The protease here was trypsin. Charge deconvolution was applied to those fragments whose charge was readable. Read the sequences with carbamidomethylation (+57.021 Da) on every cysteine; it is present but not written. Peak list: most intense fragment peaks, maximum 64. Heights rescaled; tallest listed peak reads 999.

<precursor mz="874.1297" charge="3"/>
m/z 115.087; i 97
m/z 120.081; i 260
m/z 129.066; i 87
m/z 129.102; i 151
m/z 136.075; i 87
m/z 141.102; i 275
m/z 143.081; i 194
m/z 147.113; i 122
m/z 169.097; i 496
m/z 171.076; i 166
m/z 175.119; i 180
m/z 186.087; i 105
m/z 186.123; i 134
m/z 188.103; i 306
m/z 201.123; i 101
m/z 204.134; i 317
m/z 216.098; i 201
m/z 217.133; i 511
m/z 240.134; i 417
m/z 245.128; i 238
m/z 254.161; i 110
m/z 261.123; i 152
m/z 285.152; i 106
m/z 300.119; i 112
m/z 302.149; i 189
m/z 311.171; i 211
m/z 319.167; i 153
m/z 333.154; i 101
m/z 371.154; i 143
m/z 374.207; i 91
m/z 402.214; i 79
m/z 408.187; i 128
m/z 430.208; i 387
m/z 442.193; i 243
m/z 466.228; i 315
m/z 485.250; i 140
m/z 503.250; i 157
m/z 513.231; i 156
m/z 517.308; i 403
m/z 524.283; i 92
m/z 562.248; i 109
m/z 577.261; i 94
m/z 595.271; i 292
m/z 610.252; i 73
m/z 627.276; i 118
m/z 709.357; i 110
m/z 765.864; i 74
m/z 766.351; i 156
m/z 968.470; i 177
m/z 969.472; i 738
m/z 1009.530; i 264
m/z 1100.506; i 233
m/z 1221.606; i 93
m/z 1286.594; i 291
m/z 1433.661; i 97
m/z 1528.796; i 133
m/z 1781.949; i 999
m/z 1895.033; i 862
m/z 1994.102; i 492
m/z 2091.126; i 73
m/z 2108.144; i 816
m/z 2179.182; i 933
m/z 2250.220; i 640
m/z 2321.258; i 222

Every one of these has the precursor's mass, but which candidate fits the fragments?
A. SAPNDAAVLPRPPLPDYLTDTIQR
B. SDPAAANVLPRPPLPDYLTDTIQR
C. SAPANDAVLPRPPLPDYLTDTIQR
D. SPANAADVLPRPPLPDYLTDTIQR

B - SDPAAANVLPRPPLPDYLTDTIQR. b and y ions matched in the spectrum: 9 for A, 17 for B, 9 for C and 9 for D.

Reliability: 99%
Fragment annotation: 115.087 AA-CO internal | 136.075 Imm-Y | 141.102 PA-CO internal | 143.081 AA internal | 169.097 PA internal | 175.119 y1 | 186.087 AN internal | 240.134 PAA internal | 254.161 PR internal | 300.119 b3 | 311.171 PAAA internal | 371.154 b4 | 442.193 b5 | 513.231 b6 | 517.308 y4 | 524.283 PAAANV internal | 610.252 b7-NH3 | 627.276 b7 | 1009.530 y8 | 1221.606 y10 | 1528.796 y13 | 1781.949 y15 | 1895.033 y16 | 1994.102 y17 | 2091.126 y18-NH3 | 2108.144 y18 | 2179.182 y19 | 2250.220 y20 | 2321.258 y21